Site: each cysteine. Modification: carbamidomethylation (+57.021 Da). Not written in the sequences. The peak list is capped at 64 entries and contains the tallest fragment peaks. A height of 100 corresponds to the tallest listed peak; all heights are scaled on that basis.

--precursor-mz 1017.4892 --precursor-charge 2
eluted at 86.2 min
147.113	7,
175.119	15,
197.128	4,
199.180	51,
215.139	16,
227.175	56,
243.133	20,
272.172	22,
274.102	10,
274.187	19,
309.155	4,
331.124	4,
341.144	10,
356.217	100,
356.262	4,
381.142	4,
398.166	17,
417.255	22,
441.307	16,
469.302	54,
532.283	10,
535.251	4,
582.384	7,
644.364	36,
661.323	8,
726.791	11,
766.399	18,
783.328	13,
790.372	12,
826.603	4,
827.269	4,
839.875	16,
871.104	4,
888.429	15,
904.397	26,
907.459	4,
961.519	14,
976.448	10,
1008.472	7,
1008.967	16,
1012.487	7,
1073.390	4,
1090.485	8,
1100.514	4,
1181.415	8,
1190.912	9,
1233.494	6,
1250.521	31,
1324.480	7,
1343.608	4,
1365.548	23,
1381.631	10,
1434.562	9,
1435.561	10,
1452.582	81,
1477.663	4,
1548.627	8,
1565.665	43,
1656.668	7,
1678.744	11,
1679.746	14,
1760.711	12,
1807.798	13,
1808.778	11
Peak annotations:
147.113: y1
199.180: a2
215.139: int. IE-CO
227.175: b2
243.133: int. IE
356.217: b3
417.255: y3
441.307: a4
469.302: b4
532.283: y4
582.384: b5
661.323: y5
726.791: y11++
783.328: y12++
790.372: y6
839.875: y13++
904.397: y14++
976.448: y7
1008.472: precursor-H2O++
1008.967: precursor-NH3++
1090.485: y8
1233.494: y9-NH3
1250.521: y9
1365.548: y10
1434.562: y11-H2O
1435.561: y11-NH3
1452.582: y11
1548.627: y12-NH3
1565.665: y12
1678.744: y13
1679.746: y13 iso1
1807.798: y14
Assignment: LIEIISDCNWEEDRNK
Confidence in the match: 99%
Other contenders: nothing close
Calculated monoisotopic mass: 2032.9524 Da; Precursor error: +5.6 ppm; Protein match: MAX gene-associated protein (MGA, Q8IWI9); Position in protein: 1335-1350; Protein's organism: Homo sapiens; Order not shown by the fragments: R14-N15

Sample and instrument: Species of origin: Homo sapiens. Conditions of this sample: strain: LoVo. Protein cleavage by trypsin. Ion dissociation was performed by HCD.